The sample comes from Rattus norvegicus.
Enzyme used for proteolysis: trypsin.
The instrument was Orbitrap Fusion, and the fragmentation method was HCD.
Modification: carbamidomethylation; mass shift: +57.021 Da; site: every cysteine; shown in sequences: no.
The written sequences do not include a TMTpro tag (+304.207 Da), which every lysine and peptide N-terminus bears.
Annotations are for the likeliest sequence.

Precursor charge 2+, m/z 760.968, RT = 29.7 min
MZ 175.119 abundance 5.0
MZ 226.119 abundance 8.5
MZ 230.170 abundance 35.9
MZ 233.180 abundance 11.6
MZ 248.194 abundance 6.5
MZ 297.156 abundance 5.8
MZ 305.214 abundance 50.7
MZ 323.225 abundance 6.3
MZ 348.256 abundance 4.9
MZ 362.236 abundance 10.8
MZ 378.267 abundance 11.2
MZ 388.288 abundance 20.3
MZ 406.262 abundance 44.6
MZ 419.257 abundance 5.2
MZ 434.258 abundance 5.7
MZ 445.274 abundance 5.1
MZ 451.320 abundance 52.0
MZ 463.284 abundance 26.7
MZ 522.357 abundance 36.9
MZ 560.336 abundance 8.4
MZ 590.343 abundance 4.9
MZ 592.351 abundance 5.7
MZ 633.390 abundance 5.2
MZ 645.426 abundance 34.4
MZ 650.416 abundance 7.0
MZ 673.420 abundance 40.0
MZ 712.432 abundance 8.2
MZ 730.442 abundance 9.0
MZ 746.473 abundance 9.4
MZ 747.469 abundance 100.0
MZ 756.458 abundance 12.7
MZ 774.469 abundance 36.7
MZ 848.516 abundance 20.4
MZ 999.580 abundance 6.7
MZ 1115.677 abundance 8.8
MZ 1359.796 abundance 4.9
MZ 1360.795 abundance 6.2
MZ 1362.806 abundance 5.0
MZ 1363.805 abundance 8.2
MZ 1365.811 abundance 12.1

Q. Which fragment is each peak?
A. 226.119 internal PQ, 297.156 internal PQA, 305.214 intact tag, 378.267 a1, 406.262 b1, 445.274 b2-18, 451.320 y1, 463.284 b2, 522.357 y2, 560.336 b3, 633.390 y3-17, 645.426 a4, 650.416 y3, 673.420 b4, 730.442 y4-17, 746.473 a5, 747.469 y4, 756.458 b5-18, 774.469 b5, 848.516 y5, 999.580 b7, 1115.677 y8

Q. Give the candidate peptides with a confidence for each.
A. TGPITPQAK 99%

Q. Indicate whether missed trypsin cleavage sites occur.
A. Zero missed sites.

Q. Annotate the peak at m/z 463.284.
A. m/z 463.284: b2, the first 2 residues (TG), charge 1+.

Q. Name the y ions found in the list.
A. y1, y2, y3, y4, y5 and y8.

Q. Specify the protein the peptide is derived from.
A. Treacher Collins Franceschetti syndrome 1, homolog (Predicted), isoform CRA_a (Tcof1_predicted, A6IXE0), residues 311 to 319 (shared; other genes: 1).